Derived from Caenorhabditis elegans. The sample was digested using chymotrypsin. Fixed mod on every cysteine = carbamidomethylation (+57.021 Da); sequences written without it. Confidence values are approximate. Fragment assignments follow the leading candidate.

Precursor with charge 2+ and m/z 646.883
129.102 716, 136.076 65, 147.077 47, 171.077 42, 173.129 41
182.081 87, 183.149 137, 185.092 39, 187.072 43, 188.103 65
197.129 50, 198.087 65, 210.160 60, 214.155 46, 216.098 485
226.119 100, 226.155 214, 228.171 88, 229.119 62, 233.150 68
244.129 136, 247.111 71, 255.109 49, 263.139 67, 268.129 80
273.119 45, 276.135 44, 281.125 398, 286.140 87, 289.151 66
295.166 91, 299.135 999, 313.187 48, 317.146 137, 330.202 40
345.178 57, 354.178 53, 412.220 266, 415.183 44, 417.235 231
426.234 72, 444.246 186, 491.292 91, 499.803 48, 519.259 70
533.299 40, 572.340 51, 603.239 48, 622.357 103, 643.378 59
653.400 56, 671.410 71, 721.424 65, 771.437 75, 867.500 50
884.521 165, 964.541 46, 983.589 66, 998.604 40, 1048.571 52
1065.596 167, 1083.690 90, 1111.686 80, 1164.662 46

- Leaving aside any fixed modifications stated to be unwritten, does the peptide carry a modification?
  Modifications to report: none.

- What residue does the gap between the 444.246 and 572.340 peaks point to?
  The spacing of 128.094 matches lysine (K), whose residue mass is 128.095.

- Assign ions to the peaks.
  182.08  y1 +Y
295.17  y2 +L
622.36  y5 +KAQ
721.42  y6 +V
964.54  y8 +DK
1065.60  y9 +T
533.30  y9^2+
1164.66  y10 +V
228.17  b2 +KV
444.25  b4 +TD
572.34  b5 +K
671.41  b6 +V
998.60  b9 +KAQ
499.80  b9^2+
1111.69  b10 +L
1048.57  y9-NH3
210.16  b2-H2O
426.23  b4-H2O
653.40  b6-H2O
491.29  b9-NH3^2+
1083.69  a10
313.19  int AQL
345.18  int TDK
136.08  imm(Y)

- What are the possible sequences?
  KVTDKVKAQLY (0.99)

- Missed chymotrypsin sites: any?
  1, on the C-terminal side of L10.

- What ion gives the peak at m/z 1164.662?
  The peak at m/z 1164.662 is assigned to y10, which represents the last 10 residues (VTDKVKAQLY), charge 1+.

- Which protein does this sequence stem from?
  Elongation factor Tu, mitochondrial (tufm-1, G5ECM6), residues 346 to 356 (shared; other genes: 1).